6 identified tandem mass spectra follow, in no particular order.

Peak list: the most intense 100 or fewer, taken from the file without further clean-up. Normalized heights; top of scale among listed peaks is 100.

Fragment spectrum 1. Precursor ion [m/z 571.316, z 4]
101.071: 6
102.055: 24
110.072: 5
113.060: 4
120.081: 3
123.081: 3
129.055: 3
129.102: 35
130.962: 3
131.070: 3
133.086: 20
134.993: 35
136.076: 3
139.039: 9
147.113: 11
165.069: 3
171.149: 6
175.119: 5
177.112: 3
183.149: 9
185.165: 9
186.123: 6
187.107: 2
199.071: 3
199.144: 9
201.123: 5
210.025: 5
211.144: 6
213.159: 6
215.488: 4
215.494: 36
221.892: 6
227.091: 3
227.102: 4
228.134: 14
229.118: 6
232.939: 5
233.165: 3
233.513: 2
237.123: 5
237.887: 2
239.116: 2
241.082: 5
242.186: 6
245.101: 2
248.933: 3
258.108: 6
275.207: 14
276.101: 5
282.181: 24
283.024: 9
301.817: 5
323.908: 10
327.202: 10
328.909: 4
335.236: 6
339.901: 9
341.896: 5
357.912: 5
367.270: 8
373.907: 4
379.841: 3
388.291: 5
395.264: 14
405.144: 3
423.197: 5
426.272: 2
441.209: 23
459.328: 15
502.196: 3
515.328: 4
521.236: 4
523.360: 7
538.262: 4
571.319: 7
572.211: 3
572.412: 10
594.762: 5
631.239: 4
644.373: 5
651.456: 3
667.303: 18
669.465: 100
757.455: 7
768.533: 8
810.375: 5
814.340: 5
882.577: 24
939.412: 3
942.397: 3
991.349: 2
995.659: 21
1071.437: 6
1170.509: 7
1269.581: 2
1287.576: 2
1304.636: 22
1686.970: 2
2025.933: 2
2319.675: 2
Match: ESKNPEM(+15.99)QEVVINVPLAIKK
Est. probability: 90%
Neutral mass: 2281.235 Da
Fragment matches:
147.113 → y1
275.207 → y2
388.291 → y3
459.328 → y4
669.465 → y6
335.236 → y6²⁺
768.533 → y7
882.577 → y8
995.659 → y9
594.762 → b10²⁺
1287.576 → b11
129.102 → y1-H2O
199.071 → b2-H2O
441.209 → b4-H2O
538.262 → b5-H2O
667.303 → b6-H2O
814.340 → b7-H2O
942.397 → b8-H2O
1071.437 → b9-H2O
1170.509 → b10-H2O
1269.581 → b11-H2O
102.055 → a1
571.319 → precursor⁴⁺
282.181 → int(PLA)
327.202 → int(VIN)
395.264 → int(PLAI)
405.144 → int(EM(+15.99)Q)
426.272 → int(VVIN)
502.196 → int(PEM(+15.99)Q)
523.360 → int(PLAIK)
631.239 → int(PEM(+15.99)QE)
101.071 → immonium Q

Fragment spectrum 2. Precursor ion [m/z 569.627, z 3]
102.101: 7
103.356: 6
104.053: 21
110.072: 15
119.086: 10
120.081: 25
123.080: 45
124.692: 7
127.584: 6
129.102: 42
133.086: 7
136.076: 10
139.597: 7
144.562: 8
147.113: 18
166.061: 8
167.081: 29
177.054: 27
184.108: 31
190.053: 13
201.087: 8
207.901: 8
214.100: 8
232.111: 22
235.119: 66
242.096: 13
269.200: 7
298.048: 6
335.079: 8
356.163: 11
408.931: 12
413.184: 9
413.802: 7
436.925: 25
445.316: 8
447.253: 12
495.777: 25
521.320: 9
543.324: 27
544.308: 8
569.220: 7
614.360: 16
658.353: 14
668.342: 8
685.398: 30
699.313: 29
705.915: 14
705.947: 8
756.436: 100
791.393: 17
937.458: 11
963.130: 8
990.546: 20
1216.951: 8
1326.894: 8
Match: QMIGATDPHAAAPGTIR
Est. probability: 90%
Neutral mass: 1705.859 Da
Fragment matches:
543.324 → y5
614.360 → y6
685.398 → y7
756.436 → y8
447.253 → y9²⁺
990.546 → y10
495.777 → y10²⁺
242.096 → b2-H2O
356.163 → b3-NH3
413.184 → b4-NH3
699.313 → b7-H2O
232.111 → a2
104.053 → immonium M
110.072 → immonium H

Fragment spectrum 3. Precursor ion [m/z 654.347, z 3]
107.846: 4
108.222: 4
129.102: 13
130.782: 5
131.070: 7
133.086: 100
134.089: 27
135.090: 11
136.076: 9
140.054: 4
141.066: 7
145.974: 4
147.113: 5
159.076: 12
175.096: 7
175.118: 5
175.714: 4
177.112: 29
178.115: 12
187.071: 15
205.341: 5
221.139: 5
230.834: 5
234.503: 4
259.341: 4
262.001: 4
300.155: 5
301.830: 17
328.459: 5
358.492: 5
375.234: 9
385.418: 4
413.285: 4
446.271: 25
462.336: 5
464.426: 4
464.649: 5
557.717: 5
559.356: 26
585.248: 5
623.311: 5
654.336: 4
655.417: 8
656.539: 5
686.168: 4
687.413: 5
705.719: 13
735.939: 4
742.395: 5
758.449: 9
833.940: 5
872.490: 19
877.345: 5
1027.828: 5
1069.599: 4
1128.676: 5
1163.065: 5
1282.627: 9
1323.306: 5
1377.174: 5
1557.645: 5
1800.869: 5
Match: DALGAGTSTTLTNAQLASLR
Est. probability: 90%
Neutral mass: 1960.019 Da
Fragment matches:
175.118 → y1
375.234 → y3
446.271 → y4
559.356 → y5
687.413 → y6
758.449 → y7
872.490 → y8
187.071 → b2
300.155 → b3
1069.599 → y10-NH3
159.076 → a2

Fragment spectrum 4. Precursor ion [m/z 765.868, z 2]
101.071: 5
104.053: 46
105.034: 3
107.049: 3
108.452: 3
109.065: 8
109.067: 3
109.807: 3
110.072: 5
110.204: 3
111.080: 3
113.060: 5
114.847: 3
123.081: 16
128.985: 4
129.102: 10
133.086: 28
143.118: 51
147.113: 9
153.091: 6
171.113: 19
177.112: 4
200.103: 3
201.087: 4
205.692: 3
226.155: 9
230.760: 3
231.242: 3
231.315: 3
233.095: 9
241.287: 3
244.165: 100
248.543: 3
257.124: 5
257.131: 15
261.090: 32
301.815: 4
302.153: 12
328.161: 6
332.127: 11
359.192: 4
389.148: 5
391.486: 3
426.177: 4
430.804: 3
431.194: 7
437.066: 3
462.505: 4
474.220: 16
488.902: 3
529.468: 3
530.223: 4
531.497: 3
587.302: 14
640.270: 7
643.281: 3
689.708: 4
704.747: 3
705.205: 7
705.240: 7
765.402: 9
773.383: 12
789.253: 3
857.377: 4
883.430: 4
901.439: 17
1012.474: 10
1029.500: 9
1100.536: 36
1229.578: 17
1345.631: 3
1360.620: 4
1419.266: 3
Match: GIMEAQQWIDDPK
Est. probability: 99%
Neutral mass: 1529.721 Da
Fragment matches:
147.113 → y1
244.165 → y2
359.192 → y3
474.220 → y4
587.302 → y5
773.383 → y6
901.439 → y7
1029.500 → y8
1100.536 → y9
1229.578 → y10
1360.620 → y11
171.113 → b2
302.153 → b3
431.194 → b4
129.102 → y1-H2O
226.155 → y2-H2O
883.430 → y7-H2O
1012.474 → y8-NH3
143.118 → a2
200.103 → int(AQ)
201.087 → int(EA)
233.095 → int(ME-CO)
257.124 → int(QQ)
261.090 → int(ME)
328.161 → int(AQQ)
332.127 → int(MEA)
530.223 → int(WIDD)
101.071 → immonium Q
104.053 → immonium M

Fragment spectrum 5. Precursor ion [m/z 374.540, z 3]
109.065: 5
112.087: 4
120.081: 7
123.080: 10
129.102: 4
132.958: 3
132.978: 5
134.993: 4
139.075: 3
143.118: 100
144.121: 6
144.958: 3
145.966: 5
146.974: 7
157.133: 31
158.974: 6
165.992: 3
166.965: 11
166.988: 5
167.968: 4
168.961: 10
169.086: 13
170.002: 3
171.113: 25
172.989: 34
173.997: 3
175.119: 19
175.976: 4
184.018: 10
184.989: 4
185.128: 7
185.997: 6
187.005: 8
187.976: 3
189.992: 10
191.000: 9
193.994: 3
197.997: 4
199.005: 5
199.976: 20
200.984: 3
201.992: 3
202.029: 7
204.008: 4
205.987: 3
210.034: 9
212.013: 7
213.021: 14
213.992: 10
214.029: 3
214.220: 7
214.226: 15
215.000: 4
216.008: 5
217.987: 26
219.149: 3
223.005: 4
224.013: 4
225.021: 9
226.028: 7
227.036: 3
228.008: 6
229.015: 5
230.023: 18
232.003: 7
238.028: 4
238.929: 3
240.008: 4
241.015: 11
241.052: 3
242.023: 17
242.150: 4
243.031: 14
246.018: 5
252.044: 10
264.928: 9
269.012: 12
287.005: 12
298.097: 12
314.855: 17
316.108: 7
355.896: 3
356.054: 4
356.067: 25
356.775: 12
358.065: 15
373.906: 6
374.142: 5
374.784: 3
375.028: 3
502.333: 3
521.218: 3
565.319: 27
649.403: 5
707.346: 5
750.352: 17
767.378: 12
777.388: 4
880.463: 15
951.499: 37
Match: GLALSDSFRR
Est. probability: 95%
Neutral mass: 1120.598 Da
Fragment matches:
175.119 → y1
565.319 → y4
767.378 → y6
880.463 → y7
951.499 → y8
171.113 → b2
242.150 → b3
750.352 → y6-NH3
143.118 → a2
112.087 → immonium R-NH3
120.081 → immonium F
144.121 → a2 iso1

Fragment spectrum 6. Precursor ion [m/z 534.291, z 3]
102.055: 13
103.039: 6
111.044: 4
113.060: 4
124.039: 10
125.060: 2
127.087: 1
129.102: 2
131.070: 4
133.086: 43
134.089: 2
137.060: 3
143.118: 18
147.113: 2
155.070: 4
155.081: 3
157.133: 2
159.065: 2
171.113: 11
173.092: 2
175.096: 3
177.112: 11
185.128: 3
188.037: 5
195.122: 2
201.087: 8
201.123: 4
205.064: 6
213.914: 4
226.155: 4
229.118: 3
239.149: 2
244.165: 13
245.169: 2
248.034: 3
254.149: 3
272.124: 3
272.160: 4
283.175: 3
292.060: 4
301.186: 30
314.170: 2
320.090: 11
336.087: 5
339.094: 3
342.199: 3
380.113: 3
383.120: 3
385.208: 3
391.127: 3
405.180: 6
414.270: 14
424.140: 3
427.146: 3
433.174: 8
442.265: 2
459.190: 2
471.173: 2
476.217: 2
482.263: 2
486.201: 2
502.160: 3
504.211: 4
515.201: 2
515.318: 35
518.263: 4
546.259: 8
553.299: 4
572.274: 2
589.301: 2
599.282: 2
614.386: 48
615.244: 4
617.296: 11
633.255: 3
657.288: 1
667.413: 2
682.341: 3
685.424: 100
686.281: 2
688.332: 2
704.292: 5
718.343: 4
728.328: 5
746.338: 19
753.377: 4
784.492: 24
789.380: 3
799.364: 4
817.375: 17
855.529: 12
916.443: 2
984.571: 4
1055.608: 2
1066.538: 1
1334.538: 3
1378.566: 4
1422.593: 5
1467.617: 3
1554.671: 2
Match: GM(+15.99)DILAEAVAVTLGPK
Est. probability: 99%
Neutral mass: 1599.851 Da
Fragment matches:
147.113 → y1
244.165 → y2
301.186 → y3
414.270 → y4
515.318 → y5
614.386 → y6
685.424 → y7
784.492 → y8
855.529 → y9
984.571 → y10
1055.608 → y11
205.064 → b2
320.090 → b3
433.174 → b4
546.259 → b5
617.296 → b6
746.338 → b7
817.375 → b8
916.443 → b9
129.102 → y1-H2O
226.155 → y2-H2O
283.175 → y3-H2O
667.413 → y7-H2O
482.263 → b5-CH4SO
553.299 → b6-CH4SO
599.282 → b6-H2O
682.341 → b7-CH4SO
728.328 → b7-H2O
753.377 → b8-CH4SO
799.364 → b8-H2O
405.180 → a4
518.263 → a5
589.301 → a6
718.343 → a7
789.380 → a8
127.087 → int(GP-CO)
143.118 → int(AV-CO)
155.081 → int(GP)
157.133 → int(LA-CO)
171.113 → int(AV)
173.092 → int(AE-CO)
185.128 → int(LA)
201.087 → int(AE)
201.123 → int(VT)
229.118 → int(DI)
254.149 → int(AVT-H2O)
272.124 → int(AEA)
272.160 → int(AVT)
314.170 → int(LAE)
342.199 → int(DIL)
385.208 → int(LAEA)
102.055 → immonium E
245.169 → y2 iso1

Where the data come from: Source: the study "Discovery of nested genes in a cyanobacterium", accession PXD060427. Sampled organism(s): Synechocystis sp. PCC 6803. Protease used: trypsin. MS instrument: Q Exactive HF. Note that fragments of known charge are reported as if singly charged.